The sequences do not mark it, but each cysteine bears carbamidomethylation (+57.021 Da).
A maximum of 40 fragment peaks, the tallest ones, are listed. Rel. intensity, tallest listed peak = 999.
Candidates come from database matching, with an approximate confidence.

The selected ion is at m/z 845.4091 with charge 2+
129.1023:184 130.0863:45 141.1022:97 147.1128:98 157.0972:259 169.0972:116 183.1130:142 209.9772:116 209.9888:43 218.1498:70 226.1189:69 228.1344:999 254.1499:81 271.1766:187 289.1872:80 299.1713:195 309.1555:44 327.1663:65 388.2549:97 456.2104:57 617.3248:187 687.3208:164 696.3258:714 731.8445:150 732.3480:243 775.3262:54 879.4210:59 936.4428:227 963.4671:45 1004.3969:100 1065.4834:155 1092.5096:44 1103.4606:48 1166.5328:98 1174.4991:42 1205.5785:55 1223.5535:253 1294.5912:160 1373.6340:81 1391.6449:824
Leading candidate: GVAAPAGTEGFDGGDVAAK [0.99]
Modified residues: none; Matched intensity: 88%; Backbone bonds with an ion: 15 of 18; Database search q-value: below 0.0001; Taxon: Cupriavidus necator; Precursor neutral mass: 1688.804 Da
Ion assignments: a2+ (129.1023), y1-NH3+ (130.0863), internal-AP-CO (141.1022), y1+ (147.1128), b2+ (157.0972), internal-AP (169.0972), y2+ (218.1498), internal-PAG (226.1189), b3+ (228.1344), y3-H2O+ (271.1766), y3+ (289.1872), b4+ (299.1713), internal-PAGT (327.1663), y4+ (388.2549), internal-PAGTE (456.2104), y7+ (617.3248), y15-H2O++ (687.3208), y15++ (696.3258), y16++ (731.8445), y8+ (732.3480), y9+ (879.4210), y10+ (936.4428), y11+ (1065.4834), y12+ (1166.5328), y13+ (1223.5535), y14+ (1294.5912), y15-H2O+ (1373.6340), y15+ (1391.6449)

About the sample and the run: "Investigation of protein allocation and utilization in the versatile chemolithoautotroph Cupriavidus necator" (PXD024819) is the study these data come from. Sampled organism(s): Cupriavidus necator H16. The sample was digested using trypsin. MS2 spectra: HCD, acquired on Q Exactive HF.